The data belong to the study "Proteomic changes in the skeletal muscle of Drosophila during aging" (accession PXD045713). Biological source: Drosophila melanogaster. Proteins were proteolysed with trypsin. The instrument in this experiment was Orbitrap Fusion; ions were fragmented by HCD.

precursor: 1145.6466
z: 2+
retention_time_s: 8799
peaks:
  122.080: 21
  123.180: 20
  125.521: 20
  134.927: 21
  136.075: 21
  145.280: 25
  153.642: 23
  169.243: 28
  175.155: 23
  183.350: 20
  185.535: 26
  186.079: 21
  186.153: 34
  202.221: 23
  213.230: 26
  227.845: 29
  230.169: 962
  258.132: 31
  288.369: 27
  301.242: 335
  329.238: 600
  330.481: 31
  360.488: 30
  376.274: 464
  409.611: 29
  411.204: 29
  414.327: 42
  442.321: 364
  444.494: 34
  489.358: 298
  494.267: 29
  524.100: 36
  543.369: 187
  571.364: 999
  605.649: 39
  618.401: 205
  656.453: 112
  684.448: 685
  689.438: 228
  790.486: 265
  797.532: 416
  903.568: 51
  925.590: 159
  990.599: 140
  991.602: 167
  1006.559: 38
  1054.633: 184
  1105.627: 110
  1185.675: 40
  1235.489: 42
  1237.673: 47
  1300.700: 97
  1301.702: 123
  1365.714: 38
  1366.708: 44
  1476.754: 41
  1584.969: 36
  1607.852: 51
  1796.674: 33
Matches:
- (+229.16)-VIELLQEMDSITAELK(+229.16)	0.99
Molecular formula: C96[13C]8H178N20[15N]2O32S | Precursor mass error: -5.3 ppm | Organism: Drosophila melanogaster | Neutral mass: 2289.279 Da
Fragment assignments:
| m/z | ion |
|---|---|
| 230.169 | cleaved tag |
| 301.242 | a1 |
| 329.238 | b1 |
| 376.274 | y1 |
| 414.327 | a2 |
| 442.321 | b2 |
| 489.358 | y2 |
| 543.369 | a3 |
| 571.364 | b3 |
| 618.401 | y3 |
| 656.453 | a4 |
| 684.448 | b4 |
| 689.438 | y4 |
| 790.486 | y5 |
| 797.532 | b5 |
| 903.568 | y6 |
| 925.590 | b6 |
| 990.599 | y7 |
| 991.602 | y7 isotope |
| 1054.633 | b7 |
| 1105.627 | y8 |
| 1185.675 | b8 |
| 1300.700 | b9 |
| 1301.702 | b9 isotope |
| 1365.714 | y10 |
| 1366.708 | y10 isotope |
| 1476.754 | y11-17 |